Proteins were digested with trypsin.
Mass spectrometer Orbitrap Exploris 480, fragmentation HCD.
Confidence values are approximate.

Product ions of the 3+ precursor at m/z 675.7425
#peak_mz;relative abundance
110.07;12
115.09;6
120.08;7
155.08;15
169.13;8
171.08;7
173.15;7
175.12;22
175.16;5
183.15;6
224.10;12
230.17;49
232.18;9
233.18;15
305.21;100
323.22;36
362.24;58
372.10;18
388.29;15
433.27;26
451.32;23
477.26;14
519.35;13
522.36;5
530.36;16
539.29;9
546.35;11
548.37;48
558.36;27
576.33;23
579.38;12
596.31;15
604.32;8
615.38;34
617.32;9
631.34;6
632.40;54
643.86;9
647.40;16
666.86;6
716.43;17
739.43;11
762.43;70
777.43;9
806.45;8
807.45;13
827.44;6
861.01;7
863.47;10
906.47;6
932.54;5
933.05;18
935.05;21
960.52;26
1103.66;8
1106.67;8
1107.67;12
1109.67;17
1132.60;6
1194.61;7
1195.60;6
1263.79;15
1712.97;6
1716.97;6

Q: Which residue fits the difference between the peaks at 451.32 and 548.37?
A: Observed 97.05, residue mass 97.05, matched to proline (P).

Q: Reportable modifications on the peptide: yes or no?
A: Yes, list a TMTpro tag on the N-terminus, a TMTpro tag on K8 and a TMTpro tag on K10.

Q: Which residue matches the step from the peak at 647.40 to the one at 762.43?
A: The two peaks differ by 115.03; this matches aspartate (D), residue mass 115.03.

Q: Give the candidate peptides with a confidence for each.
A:
1. [TMTpro]-QITDPEGK[TMTpro]PK[TMTpro] (99%)

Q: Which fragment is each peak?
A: 305.21 whole tag | 433.27 b1 | 451.32 y1 | 519.35 y4(2+) | 530.36 y2-H2O | 546.35 b2 | 548.37 y2 | 632.40 y6(2+) | 647.40 b3 | 716.43 internal-PEGK[TMTpro] | 739.43 b8(2+) | 762.43 b4 | 1263.79 y6

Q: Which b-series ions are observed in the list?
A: b1, b2, b3, b4 and b8.